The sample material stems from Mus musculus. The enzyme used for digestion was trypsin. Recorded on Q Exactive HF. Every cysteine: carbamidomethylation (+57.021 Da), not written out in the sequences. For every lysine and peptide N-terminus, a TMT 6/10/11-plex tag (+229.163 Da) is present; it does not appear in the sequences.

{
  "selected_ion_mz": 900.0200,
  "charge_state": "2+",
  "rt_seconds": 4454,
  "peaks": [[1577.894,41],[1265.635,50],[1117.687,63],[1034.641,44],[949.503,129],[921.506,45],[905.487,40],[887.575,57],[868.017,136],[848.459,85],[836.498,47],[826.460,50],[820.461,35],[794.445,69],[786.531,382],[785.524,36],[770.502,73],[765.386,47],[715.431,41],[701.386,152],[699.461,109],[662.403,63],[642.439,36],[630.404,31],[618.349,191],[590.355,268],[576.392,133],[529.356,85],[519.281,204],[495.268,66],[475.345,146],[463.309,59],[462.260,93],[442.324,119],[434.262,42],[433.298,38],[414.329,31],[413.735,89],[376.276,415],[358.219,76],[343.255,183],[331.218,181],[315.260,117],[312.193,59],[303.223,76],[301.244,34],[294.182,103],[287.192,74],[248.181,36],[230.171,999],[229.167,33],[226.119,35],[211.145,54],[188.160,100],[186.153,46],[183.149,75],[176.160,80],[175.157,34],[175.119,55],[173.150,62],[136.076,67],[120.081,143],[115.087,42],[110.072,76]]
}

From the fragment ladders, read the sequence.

The neutral mass is 1798.025 Da for the 2+ precursor at m/z 900.0200.

y series read C-terminus first; origin at water plus a proton (19.018):
y1 376.276: +357.258 = K(+229.16)
y2 475.345: +99.069 = V
y3 576.392: +101.047 = T
y5 786.531: +210.139 = a gap that could be L/I + P
y6 887.575: +101.044 = T
y7 1034.641: +147.066 = F
From: last y ion; to: whole peptide (MH+); difference: 764.39 = residues left unassigned

b series | from N-terminus | start H+ (1.007):
b1 331.218: +330.211 = T with the terminal +229.16
b2 462.260: +131.042 = M
b3 519.281: +57.021 = G
b4 618.349: +99.068 = V
b5 765.386: +147.037 = M(+15.99)

Partial sequence: TMGVM[Oxidation]FT(210.139 Da)TVK.

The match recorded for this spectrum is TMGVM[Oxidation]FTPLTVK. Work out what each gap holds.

Gap 210.139 -> PL (210.137)
The peptide's calculated mass is 1798.014 Da.

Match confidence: very strong, 99%
Ion assignments: {"120.081": "immonium F", "230.171": "whole tag", "294.182": "internal-TPL-H2O", "303.223": "a1", "312.193": "internal-TPL", "331.218": "b1", "376.276": "y1", "434.262": "a2", "462.260": "b2", "475.345": "y2", "519.281": "b3", "576.392": "y3", "590.355": "a4", "618.349": "b4", "701.386": "b5-CH4SO", "765.386": "b5", "786.531": "y5", "848.459": "b6-CH4SO", "868.017": "precursor-CH4SO^2", "887.575": "y6", "949.503": "b7-CH4SO", "1034.641": "y7", "1117.687": "y8-CH4SO"}